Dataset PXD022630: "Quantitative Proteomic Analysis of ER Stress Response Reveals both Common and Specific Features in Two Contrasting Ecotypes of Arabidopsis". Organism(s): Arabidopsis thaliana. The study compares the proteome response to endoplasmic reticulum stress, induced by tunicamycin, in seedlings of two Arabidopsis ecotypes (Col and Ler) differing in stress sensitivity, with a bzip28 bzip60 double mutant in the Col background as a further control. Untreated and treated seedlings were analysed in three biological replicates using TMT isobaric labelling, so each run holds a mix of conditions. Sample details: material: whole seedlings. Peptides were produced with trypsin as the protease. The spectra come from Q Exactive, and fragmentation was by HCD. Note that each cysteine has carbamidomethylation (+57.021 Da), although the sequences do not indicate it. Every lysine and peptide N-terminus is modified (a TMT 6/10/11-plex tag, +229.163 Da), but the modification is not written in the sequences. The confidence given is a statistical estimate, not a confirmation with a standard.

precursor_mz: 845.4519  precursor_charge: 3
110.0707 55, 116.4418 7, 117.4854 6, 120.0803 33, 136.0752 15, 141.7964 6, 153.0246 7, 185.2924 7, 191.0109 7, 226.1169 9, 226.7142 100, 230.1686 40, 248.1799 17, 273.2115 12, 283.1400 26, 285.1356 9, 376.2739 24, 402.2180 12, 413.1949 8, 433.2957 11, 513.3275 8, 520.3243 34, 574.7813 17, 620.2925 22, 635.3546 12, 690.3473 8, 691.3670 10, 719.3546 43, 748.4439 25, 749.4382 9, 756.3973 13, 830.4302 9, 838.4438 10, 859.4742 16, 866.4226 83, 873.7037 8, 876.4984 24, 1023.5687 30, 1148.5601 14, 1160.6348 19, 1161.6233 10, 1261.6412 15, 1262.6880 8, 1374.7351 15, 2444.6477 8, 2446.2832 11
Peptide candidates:
1. GDSMVFPQGLLHFQLN[Deamidated]SGK (confident, 99%)
Elemental formula: C109[13C]8H182N26[15N]2O32S
Theoretical neutral mass: 2533.3405 Da
Matched intensity: 71%
Bonds covered: 14 of 18
Observed mass: 2533.334 Da
Explained peaks: y1+ = 376.2739; y2+ = 433.2957; y3+ = 520.3243; y4+ = 635.3546; y5+ = 748.4439; y6+ = 876.4984; y7+ = 1023.5687; y8+ = 1160.6348; b2+ = 402.2180; b4+ = 620.2925; b5+ = 719.3546; b6+ = 866.4226; b9+ = 1148.5601; b10+ = 1261.6412; b11+ = 1374.7351; b12++ = 756.3973; y6-NH3+ = 859.4742; a5+ = 691.3670; a6+ = 838.4438; PQ internal = 226.1169; PQG internal = 283.1400; HF internal = 285.1356; HFQ internal = 413.1949; Imm-H = 110.0707; Imm-F = 120.0803; whole tag = 230.1686; y5+ 13C = 749.4382; y8+ 13C = 1161.6233